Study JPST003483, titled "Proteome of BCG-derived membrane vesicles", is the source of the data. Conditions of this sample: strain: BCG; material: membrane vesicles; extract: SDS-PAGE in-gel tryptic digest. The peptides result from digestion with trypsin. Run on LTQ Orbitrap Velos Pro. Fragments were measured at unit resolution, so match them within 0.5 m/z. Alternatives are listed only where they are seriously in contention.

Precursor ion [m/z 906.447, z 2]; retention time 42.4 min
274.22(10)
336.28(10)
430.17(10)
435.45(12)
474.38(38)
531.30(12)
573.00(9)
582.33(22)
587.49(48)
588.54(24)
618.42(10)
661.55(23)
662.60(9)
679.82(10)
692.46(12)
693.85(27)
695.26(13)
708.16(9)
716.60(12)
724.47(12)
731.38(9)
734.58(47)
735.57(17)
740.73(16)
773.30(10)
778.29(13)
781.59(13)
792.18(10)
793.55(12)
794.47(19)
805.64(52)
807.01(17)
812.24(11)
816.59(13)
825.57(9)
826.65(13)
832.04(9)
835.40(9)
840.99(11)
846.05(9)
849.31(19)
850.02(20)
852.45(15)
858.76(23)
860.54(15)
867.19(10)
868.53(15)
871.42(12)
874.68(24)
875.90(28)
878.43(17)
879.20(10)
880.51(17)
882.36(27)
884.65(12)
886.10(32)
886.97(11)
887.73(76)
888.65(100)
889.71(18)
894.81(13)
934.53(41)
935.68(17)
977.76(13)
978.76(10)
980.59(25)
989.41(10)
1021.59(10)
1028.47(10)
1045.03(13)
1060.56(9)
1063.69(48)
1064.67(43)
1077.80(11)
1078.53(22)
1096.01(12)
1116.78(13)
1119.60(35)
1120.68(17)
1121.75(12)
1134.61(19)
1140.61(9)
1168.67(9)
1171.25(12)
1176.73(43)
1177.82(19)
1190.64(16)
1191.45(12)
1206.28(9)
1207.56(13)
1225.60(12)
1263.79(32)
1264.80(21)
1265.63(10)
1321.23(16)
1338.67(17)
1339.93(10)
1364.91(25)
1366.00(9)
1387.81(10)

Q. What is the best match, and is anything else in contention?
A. ETGC(cam)TSLEEAFLSIVR
P(correct): 99%
Runners-up: none in contention

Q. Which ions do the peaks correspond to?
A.
m/z 274.22: y2
m/z 430.17: b4-H2O
m/z 474.38: y4
m/z 531.30: b5-H2O
m/z 587.49: y5
m/z 588.54: y5 13C
m/z 731.38: b7-H2O
m/z 734.58: y6
m/z 735.57: y6 13C
m/z 805.64: y7
m/z 878.43: b8
m/z 934.53: y8
m/z 935.68: y8 13C
m/z 1063.69: y9
m/z 1078.53: b10
m/z 1176.73: y10
m/z 1177.82: y10 13C
m/z 1207.56: b11-H2O
m/z 1225.60: b11
m/z 1263.79: y11
m/z 1264.80: y11 13C
m/z 1338.67: b12
m/z 1364.91: y12
m/z 1366.00: y12 13C

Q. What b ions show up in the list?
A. b8, b10, b11 and b12.

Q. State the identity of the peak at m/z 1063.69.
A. m/z 1063.69 corresponds to y9, i.e. the last 9 residues (EEAFLSIVR), charge 1+.

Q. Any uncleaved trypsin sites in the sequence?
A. Missed cleavages: none.